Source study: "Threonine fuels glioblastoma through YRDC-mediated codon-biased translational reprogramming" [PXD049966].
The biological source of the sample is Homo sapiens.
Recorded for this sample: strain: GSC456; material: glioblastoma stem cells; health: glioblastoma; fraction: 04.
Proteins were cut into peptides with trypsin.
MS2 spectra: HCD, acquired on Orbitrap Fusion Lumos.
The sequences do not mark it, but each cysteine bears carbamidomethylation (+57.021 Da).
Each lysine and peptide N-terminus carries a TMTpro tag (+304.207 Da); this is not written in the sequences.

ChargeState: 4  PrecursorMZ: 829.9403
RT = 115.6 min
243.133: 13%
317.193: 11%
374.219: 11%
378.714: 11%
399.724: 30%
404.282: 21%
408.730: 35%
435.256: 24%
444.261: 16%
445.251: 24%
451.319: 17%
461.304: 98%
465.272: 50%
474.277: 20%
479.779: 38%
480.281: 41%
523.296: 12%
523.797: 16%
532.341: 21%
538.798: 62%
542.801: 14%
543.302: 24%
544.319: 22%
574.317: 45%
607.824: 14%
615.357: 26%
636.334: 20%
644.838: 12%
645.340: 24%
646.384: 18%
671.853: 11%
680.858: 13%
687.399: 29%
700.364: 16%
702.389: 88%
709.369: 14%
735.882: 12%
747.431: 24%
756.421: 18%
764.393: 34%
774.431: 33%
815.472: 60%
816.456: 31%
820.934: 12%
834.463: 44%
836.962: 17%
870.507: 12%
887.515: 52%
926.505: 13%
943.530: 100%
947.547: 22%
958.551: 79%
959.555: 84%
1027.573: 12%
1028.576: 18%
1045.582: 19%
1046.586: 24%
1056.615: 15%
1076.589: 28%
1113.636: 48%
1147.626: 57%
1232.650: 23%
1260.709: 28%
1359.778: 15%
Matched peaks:
m/z 243.133: int LE
m/z 317.193: y3
m/z 399.724: y8-NH3^2+
m/z 404.282: b1
m/z 445.251: y4
m/z 532.341: b2
m/z 544.319: y5
m/z 615.357: y6
m/z 646.384: b3
m/z 702.389: y7
m/z 735.882: y14^2+
m/z 747.431: b4
m/z 815.472: y8
m/z 816.456: b5-H2O
m/z 834.463: b5
m/z 926.505: y9-NH3
m/z 943.530: y9
m/z 947.547: b6
m/z 1056.615: y10
m/z 1076.589: b7
m/z 1113.636: y11
m/z 1147.626: b8
m/z 1260.709: b9
m/z 1359.778: b10
ID: VQNTSLEAIVQNASSDNQGIQLSAVQAAR (99%)
Elemental formula: C132[13C]7H235N41[15N]2O50
Backbone bonds with an ion: 20 of 28
From protein: Importin subunit alpha-3 (KPNA4, O00629)
Taxon: Homo sapiens
Observed mass: 3315.732 Da
Order not fixed by the main ion series: Q11-S15, D16-Q18, A27-R29